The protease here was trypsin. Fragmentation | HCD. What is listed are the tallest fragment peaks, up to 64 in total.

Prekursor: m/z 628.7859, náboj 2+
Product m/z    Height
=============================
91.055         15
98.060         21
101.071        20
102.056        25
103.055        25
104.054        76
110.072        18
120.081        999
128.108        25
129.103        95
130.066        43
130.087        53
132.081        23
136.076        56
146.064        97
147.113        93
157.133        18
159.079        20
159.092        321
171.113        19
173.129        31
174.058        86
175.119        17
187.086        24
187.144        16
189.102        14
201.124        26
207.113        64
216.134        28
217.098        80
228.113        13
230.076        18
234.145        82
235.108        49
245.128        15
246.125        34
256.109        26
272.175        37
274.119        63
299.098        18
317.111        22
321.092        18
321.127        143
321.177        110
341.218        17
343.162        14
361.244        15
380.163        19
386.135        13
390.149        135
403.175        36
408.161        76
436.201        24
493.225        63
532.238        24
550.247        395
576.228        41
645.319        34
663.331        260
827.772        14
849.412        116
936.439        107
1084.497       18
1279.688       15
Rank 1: [+42.0106]-MFSWLGGDSSK
Assignment confidence: very high, 99%
PTMs: acetylation on the N-terminus; Theoretical neutral mass: 1255.5543 Da; Intensity explained: 85%; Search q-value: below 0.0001
Fragment matches: 104.054 imm. M; 120.081 imm. F; 129.103 y1-H2O+; 130.087 y1-NH3+; 146.064 a1+; 147.113 y1+; 159.092 imm. W; 171.113 int. LG; 174.058 b1+; 207.113 int. FS-CO; 216.134 y2-H2O+; 217.098 int. FS-H2O; 230.076 int. GGD; 234.145 y2+; 235.108 int. FS; 246.125 int. SW-CO; 256.109 int. SW-H2O; 274.119 int. SW; 317.111 int. GGDS; 321.127 b2+; 321.177 y3+; 343.162 int. LGGD; 380.163 a3+; 390.149 b3-H2O+; 408.161 b3+; 436.201 y4+; 493.225 y5+; 532.238 y6-H2O+; 550.247 y6+; 576.228 b4-H2O+; 645.319 y7-H2O+; 663.331 y7+; 849.412 y8+; 936.439 y9+